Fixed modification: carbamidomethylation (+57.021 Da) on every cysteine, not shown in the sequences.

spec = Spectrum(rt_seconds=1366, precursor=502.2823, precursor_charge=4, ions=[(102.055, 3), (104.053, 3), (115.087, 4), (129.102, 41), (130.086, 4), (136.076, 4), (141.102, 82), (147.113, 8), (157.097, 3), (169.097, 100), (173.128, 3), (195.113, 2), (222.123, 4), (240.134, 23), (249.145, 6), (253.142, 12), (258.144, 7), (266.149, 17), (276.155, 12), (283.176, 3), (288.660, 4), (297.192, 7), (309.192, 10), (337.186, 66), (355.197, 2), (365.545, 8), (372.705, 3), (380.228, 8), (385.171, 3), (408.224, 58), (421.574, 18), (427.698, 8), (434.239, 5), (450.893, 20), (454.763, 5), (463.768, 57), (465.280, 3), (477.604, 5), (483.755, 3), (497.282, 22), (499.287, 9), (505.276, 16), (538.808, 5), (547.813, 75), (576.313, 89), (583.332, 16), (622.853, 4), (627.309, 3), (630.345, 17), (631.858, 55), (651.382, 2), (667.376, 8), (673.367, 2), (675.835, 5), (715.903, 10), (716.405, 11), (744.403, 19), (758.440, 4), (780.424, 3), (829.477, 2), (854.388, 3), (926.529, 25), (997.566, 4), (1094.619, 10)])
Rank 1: APAPAPAPAPAPAPAKPKEEK - 80% / PAAPAPAPAPAPAPAKPKEEK - 20%
Peaks accounted for (top candidate):
b2 169.10
b7 576.31
a2 141.10
y10^2 547.81
b4 337.19
b5 408.22
y8^2 463.77
y12^2 631.86
y1-H2O 129.10
y8 926.53
b3 240.13
b9 744.40
y12^3 421.57
y5 630.35
internal-PAP 266.15
y11^2 583.33
b6 505.28
y2 276.16
a9 716.41
y10 1094.62
a4 309.19
y14^2 715.90
y9^2 499.29
y1 147.11
y13^2 667.38
a5 380.23
y10^3 365.55
internal-PAK 297.19
y2-H2O 258.14
y8-H2O^2 454.76
y14^3 477.60
internal-PAPAP 434.24
y10-H2O^2 538.81
b3-H2O 222.12
y1-NH3 130.09
y9 997.57
y12-H2O^2 622.85
y6 758.44
internal-PAPAK 465.28
E immonium 102.06
y7 829.48
internal-PKE 355.20
b8 673.37
internal-PAKPKE 651.38

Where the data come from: The biological material was derived from Homo sapiens. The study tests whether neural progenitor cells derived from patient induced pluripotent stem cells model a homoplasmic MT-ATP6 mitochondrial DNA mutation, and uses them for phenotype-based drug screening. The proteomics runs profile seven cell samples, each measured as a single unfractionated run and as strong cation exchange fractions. The sample: method: strong cation exchange fractionation; extract: strong cation exchange peptide fraction; fraction: SCX fraction 4. The fragmentation method was HCD.